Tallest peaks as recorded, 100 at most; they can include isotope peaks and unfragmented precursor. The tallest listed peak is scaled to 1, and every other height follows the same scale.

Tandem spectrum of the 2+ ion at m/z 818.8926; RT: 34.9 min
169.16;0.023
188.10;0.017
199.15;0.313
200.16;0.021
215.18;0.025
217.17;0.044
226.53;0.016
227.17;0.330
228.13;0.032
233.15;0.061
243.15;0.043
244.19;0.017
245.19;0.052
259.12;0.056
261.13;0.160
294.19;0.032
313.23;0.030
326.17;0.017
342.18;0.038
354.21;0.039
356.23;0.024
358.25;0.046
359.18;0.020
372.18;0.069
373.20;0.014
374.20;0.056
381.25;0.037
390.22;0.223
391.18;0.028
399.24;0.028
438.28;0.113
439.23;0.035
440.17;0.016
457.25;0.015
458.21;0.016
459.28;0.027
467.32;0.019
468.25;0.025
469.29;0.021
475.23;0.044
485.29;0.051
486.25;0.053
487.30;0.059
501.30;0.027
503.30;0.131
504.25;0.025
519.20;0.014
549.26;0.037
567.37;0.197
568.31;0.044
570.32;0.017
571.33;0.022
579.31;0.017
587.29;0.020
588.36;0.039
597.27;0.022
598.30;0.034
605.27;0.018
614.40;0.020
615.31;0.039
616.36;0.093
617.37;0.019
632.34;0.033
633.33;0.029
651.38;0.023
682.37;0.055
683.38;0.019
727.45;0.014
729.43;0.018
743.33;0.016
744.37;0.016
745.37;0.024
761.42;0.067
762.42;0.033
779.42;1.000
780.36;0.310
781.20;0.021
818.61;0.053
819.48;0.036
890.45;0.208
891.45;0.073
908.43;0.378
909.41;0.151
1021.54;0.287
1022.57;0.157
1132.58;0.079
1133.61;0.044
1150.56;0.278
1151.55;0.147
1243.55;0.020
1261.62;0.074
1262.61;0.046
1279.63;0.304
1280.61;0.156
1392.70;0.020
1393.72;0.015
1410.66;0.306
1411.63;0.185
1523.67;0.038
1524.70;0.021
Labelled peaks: 294.19 y2 +FK, 381.25 y3 +S, 438.28 y4 +G, 567.37 y5 +E, 682.37 y6 +D, 779.42 y7 +P, 390.22 y7++, 908.43 y8 +E, 1021.54 y9 +I, 1150.56 y10 +E, 1279.63 y11 +E, 1410.66 y12 +M, 1523.67 y13 +L, 227.17 b2 +IL, 358.25 b3 +M, 487.30 b4 +E, 616.36 b5 +E, 729.43 b6 +I, 549.26 y5-H2O, 761.42 y7-H2O, 890.45 y8-H2O, 1132.58 y10-H2O, 1261.62 y11-H2O, 598.30 b5-H2O, 199.15 a2, 459.28 a4, 588.36 a5, 439.23 y4 iso1, 568.31 y5 iso1, 617.37 b5 iso1, 683.38 y6 iso1, 780.36 y7 iso1, 909.41 y8 iso1, 1022.57 y9 iso1, 1151.55 y10 iso1, 1280.61 y11 iso1, 1411.63 y12 iso1, 1524.70 y13 iso1
Peptide: ILMEEIEPDEGSFK
Assignment confidence: confident, 99%
Other candidates: none in contention
Modified residues: none
Molecular formula: C72H113N15O26S
Intensity explained: 74%
Backbone bonds with an ion: 12 of 13

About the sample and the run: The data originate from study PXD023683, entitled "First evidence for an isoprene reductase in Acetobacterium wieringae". Digestion was done with trypsin. The instrument was Orbitrap Fusion Lumos, and the fragmentation method was HCD. MS2 resolution: low (0.5 m/z tolerance).